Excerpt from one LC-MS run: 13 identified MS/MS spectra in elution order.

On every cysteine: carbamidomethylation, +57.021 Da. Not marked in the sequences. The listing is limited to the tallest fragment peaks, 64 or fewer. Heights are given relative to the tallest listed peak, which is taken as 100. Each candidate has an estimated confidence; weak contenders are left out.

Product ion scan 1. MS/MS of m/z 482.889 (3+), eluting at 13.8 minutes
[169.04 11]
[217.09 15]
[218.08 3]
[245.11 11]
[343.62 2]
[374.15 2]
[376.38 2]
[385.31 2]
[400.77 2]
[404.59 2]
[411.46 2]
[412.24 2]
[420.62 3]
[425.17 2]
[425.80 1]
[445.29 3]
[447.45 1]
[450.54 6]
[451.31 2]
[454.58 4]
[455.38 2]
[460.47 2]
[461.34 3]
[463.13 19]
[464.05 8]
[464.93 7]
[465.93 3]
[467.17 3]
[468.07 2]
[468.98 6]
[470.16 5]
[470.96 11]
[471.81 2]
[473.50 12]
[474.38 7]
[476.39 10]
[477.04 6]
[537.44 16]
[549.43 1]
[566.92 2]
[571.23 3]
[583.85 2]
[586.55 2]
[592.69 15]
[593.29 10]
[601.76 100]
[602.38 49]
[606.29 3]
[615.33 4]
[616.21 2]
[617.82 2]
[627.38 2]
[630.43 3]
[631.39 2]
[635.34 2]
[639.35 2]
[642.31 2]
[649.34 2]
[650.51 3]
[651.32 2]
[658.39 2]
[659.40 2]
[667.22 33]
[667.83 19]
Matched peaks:
571.23 y(5)
642.31 y(6) +A
400.77 y(8) 2+ +SA
537.44 y(11) 2+ +SGE
601.76 y(12) 2+ +E
667.22 y(13) 2+ +M
245.11 b(2) +IM
461.34 b(4) +ES
615.33 b(12) 2+
473.50 b(10)-H2O 2+
217.09 a(2)
Shortlist:
* IMESGESAASHEAK | 0.99
Theoretical neutral mass: 1445.6457 Da; Intensity explained: 42%; Order not fixed by the main ion series: G5-E6, S7-A8, S10-E12, A13-K14

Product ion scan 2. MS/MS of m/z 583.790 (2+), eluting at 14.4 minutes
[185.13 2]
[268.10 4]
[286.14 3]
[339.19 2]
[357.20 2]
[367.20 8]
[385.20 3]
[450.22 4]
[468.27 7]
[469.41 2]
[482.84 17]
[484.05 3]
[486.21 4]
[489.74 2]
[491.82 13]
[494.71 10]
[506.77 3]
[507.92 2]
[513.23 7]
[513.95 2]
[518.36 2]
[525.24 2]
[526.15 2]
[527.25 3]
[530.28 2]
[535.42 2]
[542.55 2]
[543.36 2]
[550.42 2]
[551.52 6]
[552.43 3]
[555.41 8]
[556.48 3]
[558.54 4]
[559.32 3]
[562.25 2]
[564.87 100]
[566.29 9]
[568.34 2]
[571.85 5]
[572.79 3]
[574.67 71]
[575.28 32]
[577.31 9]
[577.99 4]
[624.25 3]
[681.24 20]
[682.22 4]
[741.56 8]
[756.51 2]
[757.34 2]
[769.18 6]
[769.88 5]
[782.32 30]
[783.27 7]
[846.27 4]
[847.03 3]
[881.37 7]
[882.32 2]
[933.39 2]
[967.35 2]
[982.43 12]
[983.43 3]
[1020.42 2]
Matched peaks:
624.25 y(5)
681.24 y(6) +G
782.32 y(7) +T
881.37 y(8) +V
982.43 y(9) +T
491.82 y(9) 2+
527.25 y(10) 2+ +A
185.13 b(2) +IA
286.14 b(3) +T
385.20 b(4) +V
486.21 b(5) +T
933.39 b(9)
1020.42 b(10) +S
482.84 y(9)-H2O 2+
268.10 b(3)-H2O
367.20 b(4)-H2O
468.27 b(5)-H2O
525.24 b(6)-H2O
574.67 prec-H2O 2+
469.41 b(5)-H2O iso1
682.22 y(6) iso1
783.27 y(7) iso1
882.32 y(8) iso1
983.43 y(9) iso1
Shortlist:
* IATVTGNM[+15.9949]ESK | 0.99
Theoretical neutral mass: 1165.5649 Da; Intensity explained: 46%; Order not fixed by the main ion series: N7-E9

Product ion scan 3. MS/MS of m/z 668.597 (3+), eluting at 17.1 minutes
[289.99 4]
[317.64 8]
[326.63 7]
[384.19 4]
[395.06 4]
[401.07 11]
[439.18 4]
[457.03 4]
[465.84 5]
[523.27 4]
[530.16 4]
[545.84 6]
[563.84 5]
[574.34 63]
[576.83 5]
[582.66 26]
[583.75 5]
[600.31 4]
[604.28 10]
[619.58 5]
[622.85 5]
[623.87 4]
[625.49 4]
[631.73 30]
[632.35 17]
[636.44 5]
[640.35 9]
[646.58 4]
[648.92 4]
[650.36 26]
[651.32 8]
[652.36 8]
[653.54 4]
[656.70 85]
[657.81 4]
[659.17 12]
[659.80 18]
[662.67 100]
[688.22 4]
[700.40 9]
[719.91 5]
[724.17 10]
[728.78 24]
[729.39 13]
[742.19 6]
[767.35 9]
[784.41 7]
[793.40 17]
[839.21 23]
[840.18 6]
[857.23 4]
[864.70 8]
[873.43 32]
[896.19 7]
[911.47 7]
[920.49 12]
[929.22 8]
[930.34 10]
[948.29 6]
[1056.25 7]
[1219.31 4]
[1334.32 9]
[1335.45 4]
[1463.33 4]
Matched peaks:
395.06 y(3) +TFK
523.27 y(4) +K
652.36 y(5) +E
326.63 y(5) 2+
767.35 y(6) +D
384.19 y(6) 2+
930.34 y(7) +Y
465.84 y(7) 2+
545.84 y(8) 2+ +C
574.34 y(9) 2+ +G
631.73 y(10) 2+ +N[+0.9840]
700.40 y(11) 2+ +H
728.78 y(12) 2+ +G
793.40 y(13) 2+ +E
873.43 y(14) 2+ +C
582.66 y(14) 3+
742.19 b(6)
857.23 b(7) +N[+0.9840]
401.07 b(3)-H2O
530.16 b(4)-H2O
724.17 b(6)-H2O
839.21 b(7)-H2O
1056.25 b(9)-H2O
1219.31 b(10)-H2O
1334.32 b(11)-H2O
920.49 b(15)-H2O 2+
662.67 prec-H2O 3+
653.54 y(5) iso1
1335.45 b(11)-H2O iso1
Shortlist:
* EECEGHN[+0.9840]GCYDEKTFK | 0.99
Theoretical neutral mass: 2002.7673 Da; Intensity explained: 58%; Order not fixed by the main ion series: T14-K16

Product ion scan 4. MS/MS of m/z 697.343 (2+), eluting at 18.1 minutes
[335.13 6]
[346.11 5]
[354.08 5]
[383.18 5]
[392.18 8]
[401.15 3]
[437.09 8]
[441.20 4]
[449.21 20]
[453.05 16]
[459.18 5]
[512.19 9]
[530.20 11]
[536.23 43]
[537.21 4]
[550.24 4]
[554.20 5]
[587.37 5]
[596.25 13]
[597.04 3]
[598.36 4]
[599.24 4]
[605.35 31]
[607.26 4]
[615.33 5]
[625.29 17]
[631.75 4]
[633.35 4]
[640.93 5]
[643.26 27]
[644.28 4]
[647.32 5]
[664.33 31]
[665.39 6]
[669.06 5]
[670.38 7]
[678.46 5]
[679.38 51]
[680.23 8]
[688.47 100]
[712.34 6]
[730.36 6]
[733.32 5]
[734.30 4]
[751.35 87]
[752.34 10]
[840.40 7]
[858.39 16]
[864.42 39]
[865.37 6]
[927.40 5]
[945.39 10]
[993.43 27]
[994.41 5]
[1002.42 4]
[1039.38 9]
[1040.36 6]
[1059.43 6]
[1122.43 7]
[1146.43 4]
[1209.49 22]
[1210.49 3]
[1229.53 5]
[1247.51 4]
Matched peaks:
335.13 y(3) +STK
392.18 y(4) +G
449.21 y(5) +G
536.23 y(6) +S
664.33 y(7) +Q
751.35 y(8) +S
864.42 y(9) +L
993.43 y(10) +E
1122.43 y(11) +E
1209.49 y(12) +S
605.35 y(12) 2+
401.15 b(4)
530.20 b(5) +E
643.26 b(6) +L
730.36 b(7) +S
858.39 b(8) +Q
945.39 b(9) +S
1002.42 b(10) +G
1059.43 b(11) +G
1146.43 b(12) +S
1247.51 b(13) +T
647.32 y(7)-NH3
733.32 y(8)-H2O
596.25 y(12)-H2O 2+
383.18 b(4)-H2O
512.19 b(5)-H2O
625.29 b(6)-H2O
712.34 b(7)-H2O
840.40 b(8)-H2O
927.40 b(9)-H2O
1229.53 b(13)-H2O
615.33 a(6)
688.47 prec-H2O 2+
537.21 y(6) iso1
644.28 b(6) iso1
665.39 y(7) iso1
752.34 y(8) iso1
865.37 y(9) iso1
994.41 y(10) iso1
1210.49 y(12) iso1
Shortlist:
* LASEELSQSGGSTK | 0.99
Theoretical neutral mass: 1392.6733 Da; Intensity explained: 78%; Order not fixed by the main ion series: L1-A2

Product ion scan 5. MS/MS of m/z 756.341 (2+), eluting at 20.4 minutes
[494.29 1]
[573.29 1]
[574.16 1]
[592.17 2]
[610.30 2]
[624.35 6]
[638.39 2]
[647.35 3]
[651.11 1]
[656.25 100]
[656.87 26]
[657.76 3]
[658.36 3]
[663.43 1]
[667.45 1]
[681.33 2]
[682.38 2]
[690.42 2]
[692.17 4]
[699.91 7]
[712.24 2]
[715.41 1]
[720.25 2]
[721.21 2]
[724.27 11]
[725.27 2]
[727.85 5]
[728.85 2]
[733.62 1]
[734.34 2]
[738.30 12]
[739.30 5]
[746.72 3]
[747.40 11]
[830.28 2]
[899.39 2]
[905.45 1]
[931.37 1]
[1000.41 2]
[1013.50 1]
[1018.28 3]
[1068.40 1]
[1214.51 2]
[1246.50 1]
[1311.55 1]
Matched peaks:
1018.28 y(9)
656.25 y(12) 2+ +PPV
699.91 y(13) 2+ +S
647.35 y(12)-H2O 2+
747.40 prec-H2O 2+
Shortlist:
* ISPPVSTSM[+15.9949]KDSSC | 0.99
Theoretical neutral mass: 1510.6643 Da; Intensity explained: 50%; Order not fixed by the main ion series: P3-V5, S6-C14

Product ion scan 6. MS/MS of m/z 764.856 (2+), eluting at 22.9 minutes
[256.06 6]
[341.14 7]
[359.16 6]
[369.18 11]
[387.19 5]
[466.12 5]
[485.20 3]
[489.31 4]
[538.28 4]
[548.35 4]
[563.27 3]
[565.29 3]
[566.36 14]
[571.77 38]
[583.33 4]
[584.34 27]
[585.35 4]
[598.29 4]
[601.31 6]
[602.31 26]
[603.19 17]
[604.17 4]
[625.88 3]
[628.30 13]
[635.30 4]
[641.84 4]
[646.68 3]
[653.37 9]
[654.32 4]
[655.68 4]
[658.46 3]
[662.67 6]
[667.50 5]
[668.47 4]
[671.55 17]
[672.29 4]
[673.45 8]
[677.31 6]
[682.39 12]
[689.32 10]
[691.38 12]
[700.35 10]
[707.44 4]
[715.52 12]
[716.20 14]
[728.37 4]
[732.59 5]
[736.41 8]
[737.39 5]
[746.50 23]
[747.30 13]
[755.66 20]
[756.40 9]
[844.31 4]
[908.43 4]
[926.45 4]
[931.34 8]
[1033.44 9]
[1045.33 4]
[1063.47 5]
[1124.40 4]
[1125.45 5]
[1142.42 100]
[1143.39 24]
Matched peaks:
716.20 y(6)
844.31 y(7) +Q
931.34 y(8) +S
1142.42 y(10) +PN
571.77 y(10) 2+
628.30 y(11) 2+ +L
715.52 y(13) 2+ +SS
387.19 b(4)
598.29 b(6) +PN
926.45 b(9) +SQI
1063.47 b(10) +H
691.38 b(13) 2+ +CSA
1124.40 y(10)-H2O
1125.45 y(10)-NH3
256.06 b(3)-H2O
369.18 b(4)-H2O
908.43 b(9)-H2O
359.16 a(4)
755.66 prec-H2O 2+
1143.39 y(10) iso1
Shortlist:
* VSSLPNSQIHCSAE | 0.99
Theoretical neutral mass: 1527.6988 Da; Intensity explained: 47%; Order not fixed by the main ion series: P5-N6, C11-A13

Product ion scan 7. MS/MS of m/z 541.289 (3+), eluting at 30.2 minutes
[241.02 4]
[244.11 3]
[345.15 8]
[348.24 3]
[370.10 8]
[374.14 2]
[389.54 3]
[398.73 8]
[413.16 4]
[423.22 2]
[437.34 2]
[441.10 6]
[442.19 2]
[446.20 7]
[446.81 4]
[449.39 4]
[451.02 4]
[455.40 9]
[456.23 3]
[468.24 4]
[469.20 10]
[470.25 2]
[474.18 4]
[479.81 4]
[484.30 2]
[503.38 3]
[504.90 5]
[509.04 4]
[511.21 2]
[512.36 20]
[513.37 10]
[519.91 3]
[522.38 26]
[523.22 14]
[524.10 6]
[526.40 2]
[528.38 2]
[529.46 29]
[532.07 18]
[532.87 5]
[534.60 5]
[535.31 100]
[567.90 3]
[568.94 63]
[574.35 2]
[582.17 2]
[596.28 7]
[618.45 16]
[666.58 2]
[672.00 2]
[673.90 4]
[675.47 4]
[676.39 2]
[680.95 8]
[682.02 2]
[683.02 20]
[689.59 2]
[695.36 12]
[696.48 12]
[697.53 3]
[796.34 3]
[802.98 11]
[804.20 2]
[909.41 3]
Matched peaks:
244.11 y(2) +PK
596.28 y(5) +QSH
695.36 y(6) +V
512.36 y(9) 2+ +NTL
568.94 y(10) 2+ +I
618.45 y(11) 2+ +V
683.02 y(12) 2+ +E
469.20 b(4)-NH3
680.95 b(12)-H2O 2+
455.40 y(8) 2+ or b(8)-H2O 2+
535.31 prec-H2O 3+
470.25 b(4)-NH3 iso1
Shortlist:
* QEEVINTLVQSHPK | 0.99
Theoretical neutral mass: 1620.8471 Da; Intensity explained: 49%; Order not fixed by the main ion series: Q1-E2, N6-L8, Q10-H12, P13-K14

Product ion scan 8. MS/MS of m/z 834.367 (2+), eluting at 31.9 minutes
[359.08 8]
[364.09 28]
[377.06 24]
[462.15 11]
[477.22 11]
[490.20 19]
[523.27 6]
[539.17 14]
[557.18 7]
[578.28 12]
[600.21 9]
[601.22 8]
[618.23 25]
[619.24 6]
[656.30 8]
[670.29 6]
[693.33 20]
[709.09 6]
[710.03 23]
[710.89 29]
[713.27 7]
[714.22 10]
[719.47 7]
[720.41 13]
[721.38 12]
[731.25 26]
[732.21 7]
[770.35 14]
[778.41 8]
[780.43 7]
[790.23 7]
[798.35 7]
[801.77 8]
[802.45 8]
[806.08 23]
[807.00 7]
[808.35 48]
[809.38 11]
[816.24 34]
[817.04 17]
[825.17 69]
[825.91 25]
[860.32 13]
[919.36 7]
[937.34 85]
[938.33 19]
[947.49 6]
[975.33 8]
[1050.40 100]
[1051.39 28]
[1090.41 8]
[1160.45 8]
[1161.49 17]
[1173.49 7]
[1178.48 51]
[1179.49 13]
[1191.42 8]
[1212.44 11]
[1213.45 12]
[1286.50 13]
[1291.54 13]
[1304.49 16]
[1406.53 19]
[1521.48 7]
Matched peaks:
364.09 y(3) +GCK
477.22 y(4) +I
578.28 y(5) +T
693.33 y(6) +D
808.35 y(7) +D
937.34 y(8) +E
1050.40 y(9) +L
1178.48 y(10) +Q
1291.54 y(11) +L
1406.53 y(12) +D
377.06 b(3) +CTD
490.20 b(4) +L
618.23 b(5) +Q
731.25 b(6) +L
860.32 b(7) +E
975.33 b(8) +D
1090.41 b(9) +D
1191.42 b(10) +T
1304.49 b(11) +I
1521.48 b(13) +GC
790.23 y(7)-H2O
919.36 y(8)-H2O
1160.45 y(10)-H2O
1161.49 y(10)-NH3
359.08 b(3)-H2O
600.21 b(5)-H2O
713.27 b(6)-H2O
714.22 b(6)-NH3
1173.49 b(10)-H2O
1286.50 b(11)-H2O
462.15 a(4)
825.17 prec-H2O 2+
619.24 b(5) iso1
732.21 b(6) iso1
809.38 y(7) iso1
938.33 y(8) iso1
1051.39 y(9) iso1
1179.49 y(10) iso1
Shortlist:
* CTDLQLEDDTIGCK | 0.99
Theoretical neutral mass: 1666.7178 Da; Intensity explained: 71%; Order not fixed by the main ion series: C1-T2, G12-C13

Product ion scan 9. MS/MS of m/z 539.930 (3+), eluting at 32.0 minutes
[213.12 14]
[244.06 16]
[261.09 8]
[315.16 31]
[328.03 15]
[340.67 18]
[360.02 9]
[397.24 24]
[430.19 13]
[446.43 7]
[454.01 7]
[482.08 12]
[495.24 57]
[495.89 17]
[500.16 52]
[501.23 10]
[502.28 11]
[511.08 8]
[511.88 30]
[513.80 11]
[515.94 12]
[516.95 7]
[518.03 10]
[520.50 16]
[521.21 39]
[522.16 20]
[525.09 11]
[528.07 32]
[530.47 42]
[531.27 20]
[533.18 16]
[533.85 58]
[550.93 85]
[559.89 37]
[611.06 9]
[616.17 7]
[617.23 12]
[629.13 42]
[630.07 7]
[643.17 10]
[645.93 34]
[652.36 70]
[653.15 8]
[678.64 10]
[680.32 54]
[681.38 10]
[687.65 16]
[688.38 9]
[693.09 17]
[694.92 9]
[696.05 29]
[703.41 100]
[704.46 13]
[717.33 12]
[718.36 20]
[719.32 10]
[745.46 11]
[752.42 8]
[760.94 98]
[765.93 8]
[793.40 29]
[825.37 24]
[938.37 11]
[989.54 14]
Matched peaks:
244.06 y(2) +PK
315.16 y(3) +A
430.19 y(4) +D
680.32 y(6) +HL
340.67 y(6) 2+
793.40 y(7) +L
397.24 y(7) 2+
989.54 y(9) +PV
495.24 y(9) 2+
559.89 y(10) 2+ +E
617.23 y(11) 2+ +D
645.93 y(12) 2+ +G
703.41 y(13) 2+ +D
760.94 y(14) 2+ +D
213.12 b(2) +PD
328.03 b(3) +D
500.16 b(5) +GD
629.13 b(6) +E
825.37 b(8) +PV
938.37 b(9) +L
652.36 b(12) 2+ +HLD
482.08 b(5)-H2O
533.85 prec-H2O 3+
501.23 b(5) iso1
630.07 b(6) iso1
681.38 y(6) iso1
Shortlist:
* PDDGDEPVLHLDAPK | 0.99
Theoretical neutral mass: 1616.7682 Da; Intensity explained: 58%; Order not fixed by the main ion series: P7-V8, H10-L11, P14-K15

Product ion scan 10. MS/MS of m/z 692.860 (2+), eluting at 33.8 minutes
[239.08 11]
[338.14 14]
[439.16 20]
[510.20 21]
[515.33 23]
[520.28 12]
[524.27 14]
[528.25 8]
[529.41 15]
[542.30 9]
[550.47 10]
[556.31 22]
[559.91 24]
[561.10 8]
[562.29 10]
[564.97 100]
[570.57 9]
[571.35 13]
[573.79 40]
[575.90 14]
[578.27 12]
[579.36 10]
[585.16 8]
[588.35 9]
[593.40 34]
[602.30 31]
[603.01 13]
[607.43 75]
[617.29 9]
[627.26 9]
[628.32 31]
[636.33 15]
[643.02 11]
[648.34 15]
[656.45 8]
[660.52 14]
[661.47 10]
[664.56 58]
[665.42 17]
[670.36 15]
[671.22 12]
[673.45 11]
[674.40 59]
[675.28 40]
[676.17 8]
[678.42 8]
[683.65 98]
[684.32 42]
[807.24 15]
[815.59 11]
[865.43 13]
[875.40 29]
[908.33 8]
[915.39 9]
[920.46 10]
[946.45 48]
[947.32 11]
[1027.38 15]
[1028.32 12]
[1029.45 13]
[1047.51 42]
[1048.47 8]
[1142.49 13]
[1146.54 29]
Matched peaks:
239.08 y(2) +GY
338.14 y(3) +V
439.16 y(4) +T
510.20 y(5) +A
865.43 y(8) +KNL
1142.49 y(10) +NY
636.33 y(11) 2+ +E
520.28 b(4)
648.34 b(5) +K
875.40 b(7) +NL
946.45 b(8) +A
1047.51 b(9) +T
1146.54 b(10) +V
573.79 b(10) 2+
602.30 b(11) 2+ +G
1029.45 b(9)-H2O
683.65 prec-H2O 2+
947.32 b(8) iso1
1048.47 b(9) iso1
Shortlist:
* LENYKNLATVGY | 0.99
Theoretical neutral mass: 1383.7034 Da; Intensity explained: 35%; Order not fixed by the main ion series: N3-Y4, N6-L7

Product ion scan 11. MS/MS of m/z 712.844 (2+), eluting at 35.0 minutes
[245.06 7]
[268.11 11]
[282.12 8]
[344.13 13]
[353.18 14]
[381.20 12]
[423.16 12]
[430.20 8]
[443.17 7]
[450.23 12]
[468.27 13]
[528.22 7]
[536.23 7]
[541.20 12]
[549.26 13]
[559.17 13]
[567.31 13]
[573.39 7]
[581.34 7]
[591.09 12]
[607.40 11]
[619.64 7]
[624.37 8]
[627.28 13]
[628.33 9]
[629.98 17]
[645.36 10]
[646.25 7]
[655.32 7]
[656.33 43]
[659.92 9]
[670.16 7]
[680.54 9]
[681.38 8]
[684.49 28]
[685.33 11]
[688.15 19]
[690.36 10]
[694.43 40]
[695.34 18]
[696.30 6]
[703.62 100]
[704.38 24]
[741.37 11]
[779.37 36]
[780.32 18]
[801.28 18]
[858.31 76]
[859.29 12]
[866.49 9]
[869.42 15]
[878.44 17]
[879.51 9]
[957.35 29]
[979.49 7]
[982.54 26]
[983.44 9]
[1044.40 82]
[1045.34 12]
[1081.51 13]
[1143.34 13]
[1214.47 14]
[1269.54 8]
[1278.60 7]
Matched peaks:
430.20 y(3) +CNH
559.17 y(4) +E
688.15 y(5) +E
801.28 y(6) +L
858.31 y(7) +G
957.35 y(8) +V
1044.40 y(9) +S
1143.34 y(10) +V
1214.47 y(11) +A
656.33 y(12) 2+ +P
282.12 b(3) +LPA
381.20 b(4) +V
468.27 b(5) +S
567.31 b(6) +V
624.37 b(7) +G
866.49 b(9) +LE
1269.54 b(12) +ECN
541.20 y(4)-H2O
670.16 y(5)-H2O
450.23 b(5)-H2O
549.26 b(6)-H2O
353.18 a(4)
703.62 prec-H2O 2+
859.29 y(7) iso1
1045.34 y(9) iso1
Shortlist:
* LPAVSVGLEECNH | 0.99
Theoretical neutral mass: 1423.6766 Da; Intensity explained: 53%; Order not fixed by the main ion series: C11-N12

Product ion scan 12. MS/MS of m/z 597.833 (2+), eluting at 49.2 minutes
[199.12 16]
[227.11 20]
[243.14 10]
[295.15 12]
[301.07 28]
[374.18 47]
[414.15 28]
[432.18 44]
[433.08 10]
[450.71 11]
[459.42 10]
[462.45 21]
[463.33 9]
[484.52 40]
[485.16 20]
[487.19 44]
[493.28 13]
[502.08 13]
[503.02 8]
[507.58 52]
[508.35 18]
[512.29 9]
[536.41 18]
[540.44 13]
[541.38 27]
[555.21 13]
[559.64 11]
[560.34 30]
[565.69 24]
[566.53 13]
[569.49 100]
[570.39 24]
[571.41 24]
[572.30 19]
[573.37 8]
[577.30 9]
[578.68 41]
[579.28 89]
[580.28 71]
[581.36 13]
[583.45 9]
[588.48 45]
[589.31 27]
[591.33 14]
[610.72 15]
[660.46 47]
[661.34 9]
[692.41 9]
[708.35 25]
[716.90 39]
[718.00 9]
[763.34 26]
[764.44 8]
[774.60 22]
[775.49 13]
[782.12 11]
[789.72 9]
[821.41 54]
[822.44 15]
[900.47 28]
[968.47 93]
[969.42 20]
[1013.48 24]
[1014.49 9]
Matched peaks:
295.15 y(2) +LY
432.18 y(3) +H
708.35 y(5) +LY
821.41 y(6) +I
968.47 y(7) +M[+15.9949]
541.38 y(8) 2+ +I
227.11 b(2) +II
374.18 b(3) +M[+15.9949]
487.19 b(4) +I
763.34 b(6) +LY
900.47 b(7) +H
1013.48 b(8) +L
414.15 y(3)-H2O
199.12 a(2)
588.48 prec-H2O 2+
433.08 y(3) iso1
764.44 b(6) iso1
822.44 y(6) iso1
969.42 y(7) iso1
1014.49 b(8) iso1
Shortlist:
* IIM[+15.9949]ILYHLY | 0.99
Theoretical neutral mass: 1193.6519 Da; Intensity explained: 37%; Order not fixed by the main ion series: L5-Y6

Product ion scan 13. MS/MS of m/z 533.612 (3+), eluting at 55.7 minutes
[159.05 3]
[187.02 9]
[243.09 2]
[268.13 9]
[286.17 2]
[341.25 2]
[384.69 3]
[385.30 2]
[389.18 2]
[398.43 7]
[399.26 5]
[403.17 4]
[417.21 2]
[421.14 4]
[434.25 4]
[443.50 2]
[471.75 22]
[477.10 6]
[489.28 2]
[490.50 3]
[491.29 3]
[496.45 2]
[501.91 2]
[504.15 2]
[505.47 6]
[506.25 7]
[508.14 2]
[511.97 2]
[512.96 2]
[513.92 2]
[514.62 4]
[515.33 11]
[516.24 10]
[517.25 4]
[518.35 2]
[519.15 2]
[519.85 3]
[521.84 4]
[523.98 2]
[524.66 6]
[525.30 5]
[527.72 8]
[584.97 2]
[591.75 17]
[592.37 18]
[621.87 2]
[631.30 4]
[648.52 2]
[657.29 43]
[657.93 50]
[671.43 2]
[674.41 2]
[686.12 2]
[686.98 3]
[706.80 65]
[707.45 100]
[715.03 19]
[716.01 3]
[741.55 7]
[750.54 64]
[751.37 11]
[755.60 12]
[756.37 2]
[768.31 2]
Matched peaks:
403.17 y(3) +LDR
631.30 y(5) +DI
768.31 y(6) +H
434.25 y(7) 2+ +V
591.75 y(10) 2+ +DSL
657.29 y(11) 2+ +M
706.80 y(12) 2+ +V
471.75 y(12) 3+
750.54 y(13) 2+ +S
187.02 b(2) +VS
286.17 b(3) +V
417.21 b(4) +M
268.13 b(3)-H2O
159.05 a(2)
527.72 prec-H2O 3+
Shortlist:
* VSVMDSLVHDILDR | 0.99
Theoretical neutral mass: 1597.8134 Da; Intensity explained: 42%; Order not fixed by the main ion series: D5-L7, D10-I11, L12-R14

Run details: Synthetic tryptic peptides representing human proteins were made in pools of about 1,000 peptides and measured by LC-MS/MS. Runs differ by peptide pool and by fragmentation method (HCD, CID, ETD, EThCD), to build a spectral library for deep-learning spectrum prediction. Sample conditions: run type: standard; material: synthetic tryptic peptide pool. Recorded with CID fragmentation (instrument: Orbitrap Fusion ETD). MS2 resolution: low (0.5 m/z tolerance). The peptides are synthetic standards.